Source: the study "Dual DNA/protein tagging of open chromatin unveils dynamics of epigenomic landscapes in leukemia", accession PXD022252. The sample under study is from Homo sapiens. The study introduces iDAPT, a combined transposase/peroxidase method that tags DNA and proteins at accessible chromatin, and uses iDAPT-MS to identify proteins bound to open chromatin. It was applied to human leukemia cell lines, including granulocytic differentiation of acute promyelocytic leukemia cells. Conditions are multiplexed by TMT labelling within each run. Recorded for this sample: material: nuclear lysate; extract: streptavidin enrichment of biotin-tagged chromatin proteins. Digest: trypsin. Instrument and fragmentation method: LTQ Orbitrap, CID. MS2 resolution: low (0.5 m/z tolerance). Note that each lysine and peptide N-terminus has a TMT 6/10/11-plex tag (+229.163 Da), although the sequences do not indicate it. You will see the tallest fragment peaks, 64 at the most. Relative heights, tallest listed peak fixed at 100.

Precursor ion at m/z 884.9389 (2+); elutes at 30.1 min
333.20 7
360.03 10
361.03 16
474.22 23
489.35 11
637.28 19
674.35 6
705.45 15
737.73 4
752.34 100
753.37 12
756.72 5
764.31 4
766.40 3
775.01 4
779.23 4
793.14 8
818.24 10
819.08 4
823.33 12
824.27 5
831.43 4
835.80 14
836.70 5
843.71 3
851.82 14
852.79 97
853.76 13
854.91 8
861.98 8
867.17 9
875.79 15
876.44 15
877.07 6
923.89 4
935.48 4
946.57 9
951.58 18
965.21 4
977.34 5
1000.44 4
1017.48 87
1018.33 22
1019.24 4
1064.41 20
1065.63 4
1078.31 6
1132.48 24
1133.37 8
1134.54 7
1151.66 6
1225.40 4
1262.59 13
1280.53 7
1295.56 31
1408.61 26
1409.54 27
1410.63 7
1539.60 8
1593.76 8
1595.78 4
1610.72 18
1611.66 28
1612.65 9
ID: MLYDAQLSEEQGR [99%]
Chemical formula: C72[13C]4H122N19[15N]O26S; Calculated monoisotopic mass: 1767.8664 Da; Mass error: -1.8 ppm; Intensity explained: 60%; Bond coverage: 10 of 12; Organism: Homo sapiens; Order not fixed by the main ion series: Q11-R13
Fragment assignments: b4 (752.34) | y9 (1017.48) | y11 (1295.56) | b10 (1409.54) | y12 (1408.61) | y10 (1132.48) | b2 (474.22) | y9 isotope (1018.33) | b7 (1064.41) | b3 (637.28) | b6 (951.58) | b1 (361.03) | precursor-H2O^2 (875.79) | b9-H2O (1262.59) | b4 isotope (753.37) | b5 (823.33) | y4 (489.35) | y7 (818.24) | y3 (360.03) | y8 (946.57) | y10 isotope (1133.37) | b9 (1280.53) | b10 isotope (1410.63) | a1 (333.20) | b8 (1151.66) | b5 isotope (824.27) | y7 isotope (819.08) | y9-NH3 (1000.44)